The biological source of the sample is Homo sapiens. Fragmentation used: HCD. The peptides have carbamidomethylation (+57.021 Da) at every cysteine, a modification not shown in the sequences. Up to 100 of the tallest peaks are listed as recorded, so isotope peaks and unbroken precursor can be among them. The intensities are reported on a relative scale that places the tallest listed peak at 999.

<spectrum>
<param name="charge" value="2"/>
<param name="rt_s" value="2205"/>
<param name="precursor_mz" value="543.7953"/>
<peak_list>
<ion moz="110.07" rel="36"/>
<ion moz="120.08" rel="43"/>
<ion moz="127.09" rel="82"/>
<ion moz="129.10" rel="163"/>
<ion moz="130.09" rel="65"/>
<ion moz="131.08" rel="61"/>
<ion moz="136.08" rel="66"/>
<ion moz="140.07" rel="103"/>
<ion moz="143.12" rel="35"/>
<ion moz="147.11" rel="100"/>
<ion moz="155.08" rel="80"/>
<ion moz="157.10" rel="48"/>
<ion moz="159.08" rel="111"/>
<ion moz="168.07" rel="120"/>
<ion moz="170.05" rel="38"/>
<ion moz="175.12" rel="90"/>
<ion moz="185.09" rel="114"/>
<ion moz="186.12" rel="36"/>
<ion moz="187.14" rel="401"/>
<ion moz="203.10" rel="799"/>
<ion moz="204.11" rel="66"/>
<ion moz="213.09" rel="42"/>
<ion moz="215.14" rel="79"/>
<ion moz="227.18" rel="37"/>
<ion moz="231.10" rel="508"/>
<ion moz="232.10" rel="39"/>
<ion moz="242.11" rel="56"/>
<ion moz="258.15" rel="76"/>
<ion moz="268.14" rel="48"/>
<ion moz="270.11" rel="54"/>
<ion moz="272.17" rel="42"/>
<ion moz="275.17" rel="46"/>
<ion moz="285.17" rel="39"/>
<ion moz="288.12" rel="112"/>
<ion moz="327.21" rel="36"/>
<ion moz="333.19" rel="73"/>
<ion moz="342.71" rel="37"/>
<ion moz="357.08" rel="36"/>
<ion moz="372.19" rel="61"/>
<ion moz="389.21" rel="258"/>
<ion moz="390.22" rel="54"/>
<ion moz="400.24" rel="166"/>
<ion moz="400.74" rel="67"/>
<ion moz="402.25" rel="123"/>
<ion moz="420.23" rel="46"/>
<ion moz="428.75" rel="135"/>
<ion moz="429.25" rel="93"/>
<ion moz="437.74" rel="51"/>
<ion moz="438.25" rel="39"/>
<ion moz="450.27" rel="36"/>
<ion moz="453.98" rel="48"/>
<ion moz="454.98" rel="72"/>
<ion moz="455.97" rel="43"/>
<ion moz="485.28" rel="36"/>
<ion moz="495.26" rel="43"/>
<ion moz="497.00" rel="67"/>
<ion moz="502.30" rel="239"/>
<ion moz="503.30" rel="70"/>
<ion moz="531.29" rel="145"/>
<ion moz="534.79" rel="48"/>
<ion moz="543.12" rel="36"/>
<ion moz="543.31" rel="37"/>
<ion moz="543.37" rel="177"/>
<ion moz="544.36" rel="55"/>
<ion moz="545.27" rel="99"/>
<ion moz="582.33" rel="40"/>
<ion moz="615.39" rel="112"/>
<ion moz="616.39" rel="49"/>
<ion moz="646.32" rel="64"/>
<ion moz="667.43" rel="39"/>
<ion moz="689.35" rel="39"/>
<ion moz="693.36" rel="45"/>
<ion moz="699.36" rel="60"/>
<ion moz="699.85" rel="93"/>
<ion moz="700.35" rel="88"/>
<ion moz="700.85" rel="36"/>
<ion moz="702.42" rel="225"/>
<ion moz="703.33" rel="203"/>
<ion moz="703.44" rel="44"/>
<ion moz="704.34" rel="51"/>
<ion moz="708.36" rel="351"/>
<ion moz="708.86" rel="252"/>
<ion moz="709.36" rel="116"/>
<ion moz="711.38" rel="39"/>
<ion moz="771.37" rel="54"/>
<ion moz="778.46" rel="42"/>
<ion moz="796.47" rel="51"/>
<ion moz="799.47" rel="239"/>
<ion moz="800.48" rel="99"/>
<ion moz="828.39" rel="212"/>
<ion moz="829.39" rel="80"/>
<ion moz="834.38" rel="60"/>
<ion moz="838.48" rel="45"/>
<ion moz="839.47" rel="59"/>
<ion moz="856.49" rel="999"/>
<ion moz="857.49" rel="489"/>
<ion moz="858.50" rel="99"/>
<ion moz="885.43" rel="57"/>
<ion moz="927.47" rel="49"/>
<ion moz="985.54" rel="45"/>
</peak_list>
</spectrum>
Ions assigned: 147.11: y1, 275.17: y2, 389.21: y3, 502.30: y4, 615.39: y5, 702.42: y6, 799.47: y7, 400.24: y7^2, 856.49: y8, 428.75: y8^2, 985.54: y9, 231.10: b2, 288.12: b3, 129.10: y1-H2O, 130.09: y1-NH3, 258.15: y2-NH3, 372.19: y3-NH3, 485.28: y4-NH3, 342.71: y6-H2O^2, 838.48: y8-H2O, 839.47: y8-NH3, 420.23: y8-NH3^2, 213.09: b2-H2O, 270.11: b3-H2O, 203.10: a2, 534.79: precursor-H2O^2, 127.09: internal GP-CO, 155.08: internal GP, 157.10: internal PS-CO, 185.09: internal PS, 227.18: internal LL, 242.11: internal GPS, 204.11: a2 M+1, 232.10: b2 M+1, 390.22: y3 M+1, 400.74: y7^2 M+1, 429.25: y8^2 M+1, 503.30: y4 M+1, 616.39: y5 M+1, 800.48: y7 M+1, 857.49: y8 M+1, 858.50: y8 M+2
Matches: {"TEGPSLLNQK": "high"}
Modifications: none | Calculated mass: 1085.5717 Da | Precursor mass error: +4.0 ppm | Source protein: Solute carrier family 2, facilitated glucose transporter member 12 (SLC2A12, Q8TD20) | Residues: 7-16 | Taxon: Homo sapiens | Precursor neutral mass: 1085.576 Da | Stretches of unproven order: none